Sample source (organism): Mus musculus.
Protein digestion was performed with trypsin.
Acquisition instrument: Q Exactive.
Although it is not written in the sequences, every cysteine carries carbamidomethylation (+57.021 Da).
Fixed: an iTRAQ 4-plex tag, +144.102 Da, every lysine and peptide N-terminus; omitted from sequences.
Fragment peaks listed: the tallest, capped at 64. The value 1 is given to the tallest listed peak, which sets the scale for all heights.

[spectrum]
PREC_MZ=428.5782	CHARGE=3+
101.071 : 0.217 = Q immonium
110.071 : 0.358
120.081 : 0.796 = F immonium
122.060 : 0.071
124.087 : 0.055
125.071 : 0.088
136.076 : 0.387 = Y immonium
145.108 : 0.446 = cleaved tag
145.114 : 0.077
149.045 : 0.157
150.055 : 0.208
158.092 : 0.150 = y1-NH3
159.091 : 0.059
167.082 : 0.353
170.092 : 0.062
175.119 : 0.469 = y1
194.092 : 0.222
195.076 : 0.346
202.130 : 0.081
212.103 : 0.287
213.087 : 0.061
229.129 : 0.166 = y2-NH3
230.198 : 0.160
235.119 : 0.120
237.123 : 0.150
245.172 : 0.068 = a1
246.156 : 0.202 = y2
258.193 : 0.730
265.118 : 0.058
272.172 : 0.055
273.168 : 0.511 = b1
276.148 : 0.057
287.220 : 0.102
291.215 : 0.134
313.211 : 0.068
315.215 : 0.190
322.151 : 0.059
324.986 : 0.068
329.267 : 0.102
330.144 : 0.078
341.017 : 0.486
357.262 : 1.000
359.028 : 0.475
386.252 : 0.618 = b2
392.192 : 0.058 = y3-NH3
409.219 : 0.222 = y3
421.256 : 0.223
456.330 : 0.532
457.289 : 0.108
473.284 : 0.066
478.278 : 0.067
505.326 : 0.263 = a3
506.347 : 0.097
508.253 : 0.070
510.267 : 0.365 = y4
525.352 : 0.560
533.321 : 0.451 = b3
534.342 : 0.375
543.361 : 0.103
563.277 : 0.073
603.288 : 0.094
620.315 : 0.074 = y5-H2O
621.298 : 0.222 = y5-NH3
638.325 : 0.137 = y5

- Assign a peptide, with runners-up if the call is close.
  * QLFLQTYAR, probability 99%

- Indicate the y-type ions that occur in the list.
  y1, y2, y3, y4 and y5.